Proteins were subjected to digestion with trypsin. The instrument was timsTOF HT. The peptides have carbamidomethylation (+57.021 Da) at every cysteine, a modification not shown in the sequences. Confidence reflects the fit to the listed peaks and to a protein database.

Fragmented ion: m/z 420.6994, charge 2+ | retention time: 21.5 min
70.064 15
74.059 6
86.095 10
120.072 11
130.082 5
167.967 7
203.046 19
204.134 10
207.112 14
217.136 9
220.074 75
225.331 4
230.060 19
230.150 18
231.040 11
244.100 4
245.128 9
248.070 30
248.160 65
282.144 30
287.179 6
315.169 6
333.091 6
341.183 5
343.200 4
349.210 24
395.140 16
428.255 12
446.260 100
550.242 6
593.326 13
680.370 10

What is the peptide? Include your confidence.
1. CSFPTTK, 0.98

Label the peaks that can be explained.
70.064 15 P immonium
74.059 6 T immonium
86.095 10 unassigned
120.072 11 unassigned
130.082 5 unassigned
167.967 7 unassigned
203.046 19 unassigned
204.134 10 unassigned
207.112 14 unassigned
217.136 9 unassigned
220.074 75 a2
225.331 4 unassigned
230.060 19 b2-18
230.150 18 y2-18
231.040 11 unassigned
244.100 4 unassigned
245.128 9 internal FP
248.070 30 b2
248.160 65 y2
282.144 30 unassigned
287.179 6 unassigned
315.169 6 unassigned
333.091 6 unassigned
341.183 5 unassigned
343.200 4 unassigned
349.210 24 y3
395.140 16 b3
428.255 12 y4-18
446.260 100 y4
550.242 6 unassigned
593.326 13 y5
680.370 10 y6

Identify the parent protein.
Hemoglobin subunit alpha (HBA, P07405, Felis catus), residues 34 to 40 (shared; other genes: 2).

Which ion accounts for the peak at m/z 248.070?
Identity of m/z 248.070: b2 - the first 2 residues (CS), charge 1+.

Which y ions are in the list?
y2, y3, y4, y5 and y6.